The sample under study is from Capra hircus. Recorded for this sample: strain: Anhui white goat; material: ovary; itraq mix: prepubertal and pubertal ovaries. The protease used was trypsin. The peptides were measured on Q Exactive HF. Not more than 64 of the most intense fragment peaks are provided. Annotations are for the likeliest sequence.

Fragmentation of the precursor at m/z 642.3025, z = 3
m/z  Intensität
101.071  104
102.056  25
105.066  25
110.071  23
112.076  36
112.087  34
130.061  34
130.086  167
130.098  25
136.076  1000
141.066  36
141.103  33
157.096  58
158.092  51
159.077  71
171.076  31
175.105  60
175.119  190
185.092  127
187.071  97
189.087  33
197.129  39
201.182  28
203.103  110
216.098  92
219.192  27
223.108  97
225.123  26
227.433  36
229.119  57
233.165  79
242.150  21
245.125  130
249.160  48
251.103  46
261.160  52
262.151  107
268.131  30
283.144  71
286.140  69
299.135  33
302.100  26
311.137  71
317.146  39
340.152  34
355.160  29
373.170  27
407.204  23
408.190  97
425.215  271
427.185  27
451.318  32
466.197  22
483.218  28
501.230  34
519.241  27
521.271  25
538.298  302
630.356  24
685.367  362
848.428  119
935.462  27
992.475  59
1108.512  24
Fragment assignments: {"y1 +R": 175.119, "y2 +S": 262.151, "y3 +Y": 425.215, "y4 +L": 538.298, "y5 +F": 685.367, "y6 +Y": 848.428, "y7 +S": 935.462, "y8 +G": 992.475, "b2 +TT": 203.103, "b5 +TSQ": 519.241, "y1-NH3": 158.092, "y2-NH3": 245.125, "y3-H2O": 407.204, "y3-NH3": 408.190, "y4-NH3": 521.271, "b2-H2O": 185.092, "b3-H2O": 286.140, "b4-H2O": 373.170, "b5-H2O": 501.230, "a2": 175.105, "internal DA-CO": 159.077, "internal TS-H2O": 171.076, "internal DA": 187.071, "internal TS": 189.087, "internal SQ": 216.098, "internal SY-CO": 223.108, "internal LD": 229.119, "internal FL-CO": 233.165, "internal QL": 242.150, "internal SY": 251.103, "internal FL": 261.160, "internal YF-CO": 283.144, "internal TSQ-H2O": 299.135, "internal DAD": 302.100, "internal YF": 311.137, "internal TSQ": 317.146, "imm. Q": 101.071, "imm. R-NH3": 112.087, "imm. Y": 136.076}
Top candidate: TTTSQLDADGSYFLYSR
Reliability: 0.99
Chemical formula: C84H125N21O31; Precursor mass error: +0.3 ppm; Bonds covered: 10 of 16; Precursor neutral mass: 1923.886 Da; Order not shown by the fragments: T3-Q5, L6-D9